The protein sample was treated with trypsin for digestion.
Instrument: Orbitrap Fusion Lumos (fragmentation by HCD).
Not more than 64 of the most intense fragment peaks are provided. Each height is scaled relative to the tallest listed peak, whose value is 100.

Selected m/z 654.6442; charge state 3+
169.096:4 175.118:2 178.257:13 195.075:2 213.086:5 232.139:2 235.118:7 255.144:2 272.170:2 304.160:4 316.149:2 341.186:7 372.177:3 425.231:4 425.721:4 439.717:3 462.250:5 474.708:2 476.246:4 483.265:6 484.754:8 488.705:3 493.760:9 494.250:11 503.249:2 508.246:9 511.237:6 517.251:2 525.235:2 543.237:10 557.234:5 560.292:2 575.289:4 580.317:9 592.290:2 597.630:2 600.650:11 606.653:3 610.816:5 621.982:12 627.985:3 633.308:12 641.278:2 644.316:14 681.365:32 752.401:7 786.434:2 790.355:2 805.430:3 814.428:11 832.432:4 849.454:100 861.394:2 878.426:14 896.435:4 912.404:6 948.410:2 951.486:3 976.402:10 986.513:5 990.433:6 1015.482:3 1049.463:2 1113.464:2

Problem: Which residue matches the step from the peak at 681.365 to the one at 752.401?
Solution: The two peaks differ by 71.036; this matches alanine (A), residue mass 71.037.

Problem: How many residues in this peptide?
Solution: Peptide length = 17 residues.

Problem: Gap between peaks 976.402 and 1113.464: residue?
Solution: Gap of 137.062 observed, consistent with residue mass 137.059 for histidine (H).

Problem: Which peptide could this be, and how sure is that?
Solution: {"TAM(ox)RVS(ph)PHHPAPTPNPR": 0.98}

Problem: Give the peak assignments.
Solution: 849.454 = y8, 681.365 = y6, 644.316 = b6-H3PO4, 878.426 = b8-H3PO4, 621.982 = prec-H3PO4+++, 633.308 = prec-CH4SO+++, 976.402 = b8, 508.246 = b9-H3PO4++, 493.760 = y9++, 484.754 = y9-H2O++, 752.401 = y7, 341.186 = y6++, 235.118 = PH internal, 912.404 = b8-CH4SO, 483.265 = y4, 557.234 = b9++, 986.513 = y9, 610.816 = y11++, 425.231 = y8++, 832.432 = y8-NH3, 575.289 = b5, 169.096 = PA internal, 439.717 = b8-H3PO4++, 488.705 = b8++, 1015.482 = b9-H3PO4, 372.177 = PHH internal, 592.290 = b11-H3PO4++, 255.144 = y2-NH3, 175.118 = y1, 272.170 = y2, 1113.464 = b9, 1049.463 = b9-CH4SO, 641.278 = b11++, 948.410 = a8